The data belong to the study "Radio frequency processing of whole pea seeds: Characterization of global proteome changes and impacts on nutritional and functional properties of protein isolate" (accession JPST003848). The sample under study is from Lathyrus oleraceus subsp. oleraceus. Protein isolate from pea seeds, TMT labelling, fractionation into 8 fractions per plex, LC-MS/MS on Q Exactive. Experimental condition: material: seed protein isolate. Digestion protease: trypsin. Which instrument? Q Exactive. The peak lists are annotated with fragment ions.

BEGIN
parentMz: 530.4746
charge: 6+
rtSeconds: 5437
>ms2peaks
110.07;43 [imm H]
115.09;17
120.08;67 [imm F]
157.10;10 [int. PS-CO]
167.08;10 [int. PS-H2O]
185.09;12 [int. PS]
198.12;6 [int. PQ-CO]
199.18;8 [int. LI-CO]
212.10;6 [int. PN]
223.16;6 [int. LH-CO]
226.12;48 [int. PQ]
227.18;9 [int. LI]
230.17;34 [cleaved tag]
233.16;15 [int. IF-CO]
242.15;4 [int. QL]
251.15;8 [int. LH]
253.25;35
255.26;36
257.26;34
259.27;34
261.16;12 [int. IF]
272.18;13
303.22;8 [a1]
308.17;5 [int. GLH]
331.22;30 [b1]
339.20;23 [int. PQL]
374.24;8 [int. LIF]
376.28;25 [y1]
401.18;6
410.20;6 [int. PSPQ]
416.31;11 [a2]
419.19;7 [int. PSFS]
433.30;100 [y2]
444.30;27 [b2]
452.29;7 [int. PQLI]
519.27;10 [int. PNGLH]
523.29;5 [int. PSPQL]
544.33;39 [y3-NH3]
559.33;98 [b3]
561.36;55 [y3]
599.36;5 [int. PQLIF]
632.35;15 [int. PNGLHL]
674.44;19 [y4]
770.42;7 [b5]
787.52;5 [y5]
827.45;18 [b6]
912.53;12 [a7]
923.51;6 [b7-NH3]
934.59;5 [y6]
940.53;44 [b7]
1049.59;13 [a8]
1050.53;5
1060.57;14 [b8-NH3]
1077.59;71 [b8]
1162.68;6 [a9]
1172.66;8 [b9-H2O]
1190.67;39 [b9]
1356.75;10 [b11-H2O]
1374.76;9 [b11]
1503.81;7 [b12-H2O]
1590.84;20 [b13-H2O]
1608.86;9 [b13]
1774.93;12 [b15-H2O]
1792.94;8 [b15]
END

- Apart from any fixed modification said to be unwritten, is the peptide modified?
  Yes. To report: a TMT 6/10/11-plex tag on the N-terminus and a TMT 6/10/11-plex tag on K25.

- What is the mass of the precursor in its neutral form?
  Mass (neutral) 3176.804 Da, computed as (m/z − 1.00728) × 6.

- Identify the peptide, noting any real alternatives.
  (+229.16)-TIDPNGLHLPSFSPSPQLIFIIQGK(+229.16) (prob. 99%)